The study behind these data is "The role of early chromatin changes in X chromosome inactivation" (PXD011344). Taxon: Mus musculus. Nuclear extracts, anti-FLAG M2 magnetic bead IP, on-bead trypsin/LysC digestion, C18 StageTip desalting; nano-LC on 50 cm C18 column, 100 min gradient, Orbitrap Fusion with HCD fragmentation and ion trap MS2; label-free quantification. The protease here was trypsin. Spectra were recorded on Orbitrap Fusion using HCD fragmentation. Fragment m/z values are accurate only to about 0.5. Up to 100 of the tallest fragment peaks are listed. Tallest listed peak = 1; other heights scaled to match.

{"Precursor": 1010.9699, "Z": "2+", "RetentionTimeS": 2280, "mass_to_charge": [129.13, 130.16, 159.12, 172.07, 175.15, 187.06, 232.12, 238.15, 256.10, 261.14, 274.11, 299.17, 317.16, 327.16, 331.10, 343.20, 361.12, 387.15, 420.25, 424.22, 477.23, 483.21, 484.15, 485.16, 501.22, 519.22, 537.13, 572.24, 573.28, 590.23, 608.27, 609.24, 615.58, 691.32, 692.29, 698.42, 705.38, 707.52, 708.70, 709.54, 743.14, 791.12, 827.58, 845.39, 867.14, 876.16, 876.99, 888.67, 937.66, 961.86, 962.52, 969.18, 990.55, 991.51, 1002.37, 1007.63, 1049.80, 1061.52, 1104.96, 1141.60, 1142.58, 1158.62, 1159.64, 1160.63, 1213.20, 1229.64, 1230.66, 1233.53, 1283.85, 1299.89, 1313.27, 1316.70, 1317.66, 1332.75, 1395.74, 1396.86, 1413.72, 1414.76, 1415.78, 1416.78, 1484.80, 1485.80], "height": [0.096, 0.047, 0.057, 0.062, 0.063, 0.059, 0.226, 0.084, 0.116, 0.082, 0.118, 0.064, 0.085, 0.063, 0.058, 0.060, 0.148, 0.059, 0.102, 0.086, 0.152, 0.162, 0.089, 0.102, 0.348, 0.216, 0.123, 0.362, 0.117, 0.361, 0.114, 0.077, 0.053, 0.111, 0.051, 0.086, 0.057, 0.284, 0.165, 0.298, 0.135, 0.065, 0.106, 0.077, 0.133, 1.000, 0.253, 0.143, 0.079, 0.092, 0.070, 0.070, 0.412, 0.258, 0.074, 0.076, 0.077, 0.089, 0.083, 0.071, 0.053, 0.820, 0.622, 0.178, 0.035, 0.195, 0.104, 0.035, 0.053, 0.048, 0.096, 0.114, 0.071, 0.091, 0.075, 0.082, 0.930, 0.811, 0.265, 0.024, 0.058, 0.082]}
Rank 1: STCSSAAPSAPAPAMTISENK 0.99
Modifications: none | Molecular formula: C82H137N23O32S2 | Calculated monoisotopic mass: 2019.9241 Da | Mass error: +0.5 ppm | Share of listed intensity explained: 53% | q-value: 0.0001 | Organism: Mus musculus | Observed mass: 2019.925 Da | Residues the ladder does not order: S1-A6, P13-M15, T16-I17, S18-E19, N20-K21
Peak assignments: 129.13: y1-H2O, 172.07: b2-NH3, 261.14: y2, 274.11: b3-H2O, 361.12: b4-H2O, 477.23: y4, 519.22: b6-H2O, 537.13: b6, 590.23: y5 or b7-H2O, 608.27: b7, 615.58: y12^2, 691.32: y6, 692.29: y6 iso1, 698.42: y14-H2O^2, 705.38: b8, 707.52: y14^2, 743.14: y15^2, 845.39: b10-H2O, 990.55: y9, 991.51: y9 iso1, 1061.52: y10, 1141.60: y11-NH3, 1142.58: y11-NH3 iso1, 1158.62: y11, 1159.64: y11 iso1, 1229.64: y12, 1230.66: y12 iso1, 1316.70: y13, 1317.66: y13 iso1, 1395.74: y14-H2O, 1396.86: y14-H2O iso1, 1413.72: y14, 1414.76: y14 iso1, 1484.80: y15